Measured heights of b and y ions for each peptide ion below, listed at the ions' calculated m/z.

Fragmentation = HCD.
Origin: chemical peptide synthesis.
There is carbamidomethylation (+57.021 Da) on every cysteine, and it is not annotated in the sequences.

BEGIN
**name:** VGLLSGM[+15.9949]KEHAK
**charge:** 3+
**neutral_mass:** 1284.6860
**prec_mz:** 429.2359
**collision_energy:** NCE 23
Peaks
(157.0972,80) = b(2) | (270.1812,30) = b(3) | (408.7053,20) = y(7)^2+ | (452.2213,130) = y(8)^2+ | (508.7633,220) = y(9)^2+ | (565.3054,270) = y(10)^2+ | (593.8161,999) = y(11)^2+
END

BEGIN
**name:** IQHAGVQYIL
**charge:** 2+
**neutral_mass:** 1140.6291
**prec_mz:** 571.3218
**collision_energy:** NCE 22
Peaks
(132.1019,110) = y(1) | (242.1499,20) = b(2) | (245.1860,180) = y(2) | (367.7008,50) = b(7)^2+ | (379.2088,20) = b(3) | (408.2493,40) = y(3) | (449.2325,909) = b(8)^2+ | (450.2459,40) = b(4) | (505.7745,999) = b(9)^2+ | (514.7798,50) = y(9)^2+
(536.3079,30) = y(4) | (606.3358,70) = b(6) | (734.3944,220) = b(7) | (897.4577,899) = b(8) | (900.4938,10) = y(8) | (1010.5418,180) = b(9) | (1028.5524,20) = y(9)
END

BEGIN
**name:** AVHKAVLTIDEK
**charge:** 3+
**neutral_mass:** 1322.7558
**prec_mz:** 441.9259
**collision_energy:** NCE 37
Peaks
(147.1128,624) = y(1) | (171.1128,236) = b(2) | (276.1554,999) = y(2) | (303.6897,42) = b(6)^2+ | (308.1717,569) = b(3) | (391.1823,943) = y(3) | (436.2667,472) = b(4) | (504.2664,402) = y(4) | (507.3038,555) = b(5) | (577.3324,42) = y(10)^2+
(605.3141,624) = y(5) | (606.3722,166) = b(6) | (718.3981,153) = y(6) | (817.4666,42) = y(7) | (820.5040,28) = b(8) | (888.5037,111) = y(8) | (1016.5986,42) = y(9)
END

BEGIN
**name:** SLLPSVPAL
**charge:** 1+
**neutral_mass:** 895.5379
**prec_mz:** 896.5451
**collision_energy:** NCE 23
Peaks
(201.1234,11) = b(2) | (300.1918,354) = y(3) | (314.2074,64) = b(3) | (399.2602,43) = y(4) | (411.2602,43) = b(4) | (498.2922,32) = b(5) | (583.3450,634) = y(6) | (597.3607,999) = b(6) | (694.4134,21) = b(7) | (696.4291,75) = y(7)
(765.4505,21) = b(8)
END

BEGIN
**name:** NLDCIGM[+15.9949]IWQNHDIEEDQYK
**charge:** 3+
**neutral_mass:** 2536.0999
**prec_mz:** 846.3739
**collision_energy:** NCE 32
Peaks
(147.1128,290) = y(1) | (228.1343,999) = b(2) | (310.1761,410) = y(2) | (343.1612,320) = b(3) | (438.2347,250) = y(3) | (503.1919,100) = b(4) | (553.2617,280) = y(4) | (616.2759,50) = b(5) | (682.3043,210) = y(5) | (802.8524,450) = y(12)^2+
(811.3469,240) = y(6) | (859.3945,250) = y(13)^2+ | (924.4309,240) = y(7) | (933.4169,70) = b(8) | (961.4229,709) = y(15)^2+ | (1017.9649,230) = y(16)^2+ | (1039.4579,350) = y(8) | (1097.9802,170) = y(17)^2+ | (1155.4938,220) = y(18)^2+ | (1176.5167,250) = y(9)
(1290.5597,360) = y(10) | (1418.6183,70) = y(11)
END

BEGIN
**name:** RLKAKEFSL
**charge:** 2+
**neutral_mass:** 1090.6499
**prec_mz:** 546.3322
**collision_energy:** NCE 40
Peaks
(132.1019,405) = y(1) | (219.1339,974) = y(2) | (270.1924,126) = b(2) | (299.2134,455) = b(5)^2+ | (363.7347,417) = b(6)^2+ | (366.2024,51) = y(3) | (398.2874,202) = b(3) | (437.2689,708) = b(7)^2+ | (469.3245,493) = b(4) | (480.7849,531) = b(8)^2+
(597.4195,999) = b(5) | (726.4621,923) = b(6) | (873.5305,152) = b(7)
END

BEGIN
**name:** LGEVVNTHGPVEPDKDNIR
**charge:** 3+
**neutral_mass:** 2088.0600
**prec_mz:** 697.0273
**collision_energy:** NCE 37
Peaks
(171.1128,619) = b(2) | (175.1190,280) = y(1) | (288.2030,50) = y(2) | (300.1554,659) = b(3) | (323.1876,30) = y(5)^2+ | (399.2238,140) = b(4) | (402.2459,519) = y(3) | (429.2274,310) = y(7)^2+ | (454.2352,40) = b(9)^2+ | (517.2729,210) = y(4)
(591.8093,110) = y(10)^2+ | (612.3351,40) = b(6) | (620.3200,340) = y(11)^2+ | (645.3679,659) = y(5) | (665.3435,30) = b(13)^2+ | (688.8495,450) = y(12)^2+ | (739.3734,200) = y(13)^2+ | (760.3948,190) = y(6) | (796.3948,240) = y(14)^2+ | (845.9290,250) = y(15)^2+
(857.4476,999) = y(7) | (895.4632,140) = y(16)^2+ | (907.4632,50) = b(9) | (959.9845,40) = y(17)^2+ | (986.4902,230) = y(8) | (988.4952,180) = y(18)^2+ | (1085.5586,70) = y(9) | (1182.6113,470) = y(10) | (1232.6270,40) = b(12) | (1239.6328,789) = y(11)
(1376.6917,110) = y(12) | (1477.7394,30) = y(13) | (1591.7823,40) = y(14)
END

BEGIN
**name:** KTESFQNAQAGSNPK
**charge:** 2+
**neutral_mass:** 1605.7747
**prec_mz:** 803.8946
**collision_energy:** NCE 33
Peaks
(147.1128,110) = y(1) | (230.1499,110) = b(2) | (244.1656,999) = y(2) | (358.2085,190) = y(3) | (359.1925,130) = b(3) | (445.2405,90) = y(4) | (446.2245,80) = b(4) | (502.2620,370) = y(5) | (553.2673,10) = b(10)^2+ | (573.2991,440) = y(6)
(593.2930,120) = b(5) | (701.3577,240) = y(7) | (721.3515,120) = b(6) | (730.8419,30) = b(14)^2+ | (739.8472,10) = y(14)^2+ | (772.3948,360) = y(8) | (835.3945,90) = b(7) | (886.4377,480) = y(9) | (906.4316,150) = b(8) | (1014.4963,320) = y(10)
(1034.4901,120) = b(9) | (1105.5272,90) = b(10) | (1161.5647,210) = y(11) | (1162.5487,140) = b(11) | (1248.5967,280) = y(12) | (1249.5808,210) = b(12) | (1363.6237,240) = b(13) | (1377.6393,210) = y(13) | (1460.6764,10) = b(14) | (1478.6870,180) = y(14)
END

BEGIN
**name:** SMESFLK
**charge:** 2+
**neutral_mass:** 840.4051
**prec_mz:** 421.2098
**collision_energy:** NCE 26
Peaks
(147.1128,110) = y(1) | (219.0798,200) = b(2) | (260.1969,120) = y(2) | (348.1224,20) = b(3) | (377.6938,60) = y(6)^2+ | (407.2653,60) = y(3) | (494.2973,220) = y(4) | (623.3399,999) = y(5) | (754.3804,120) = y(6)
END